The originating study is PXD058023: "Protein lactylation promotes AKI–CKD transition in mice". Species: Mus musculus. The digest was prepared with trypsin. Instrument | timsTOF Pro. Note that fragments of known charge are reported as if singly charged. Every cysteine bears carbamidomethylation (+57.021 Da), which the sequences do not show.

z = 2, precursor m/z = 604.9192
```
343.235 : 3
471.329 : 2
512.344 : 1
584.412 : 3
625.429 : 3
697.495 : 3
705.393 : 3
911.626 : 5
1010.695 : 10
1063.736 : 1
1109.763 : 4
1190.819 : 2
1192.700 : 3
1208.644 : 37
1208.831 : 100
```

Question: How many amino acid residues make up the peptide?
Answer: Peptide length = 10 residues.

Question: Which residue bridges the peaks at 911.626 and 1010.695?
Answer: Observed difference: 99.069. Matching residue: valine (V). Residue mass: 99.068.

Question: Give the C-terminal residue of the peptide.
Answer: K, that is, lysine.

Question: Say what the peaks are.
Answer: precursor = 1208.831; y8 = 1010.695; y7 = 911.626; y9 = 1109.763; y6 = 697.495; y5 = 584.412; b5 = 625.429; y3 = 343.235; y4 = 471.329; b4 = 512.344

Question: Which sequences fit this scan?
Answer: VVVK[+86.0368]ILKPVK (90%)

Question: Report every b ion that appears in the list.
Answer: b4 and b5.

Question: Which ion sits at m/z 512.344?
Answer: The m/z 512.344 peak is b4, meaning the first 4 residues (VVVK), charge 1+.

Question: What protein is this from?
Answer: Casein kinase II subunit alpha (Csnk2a1, Q60737), residues 65 to 74 (not unique: other genes encoding it, 1).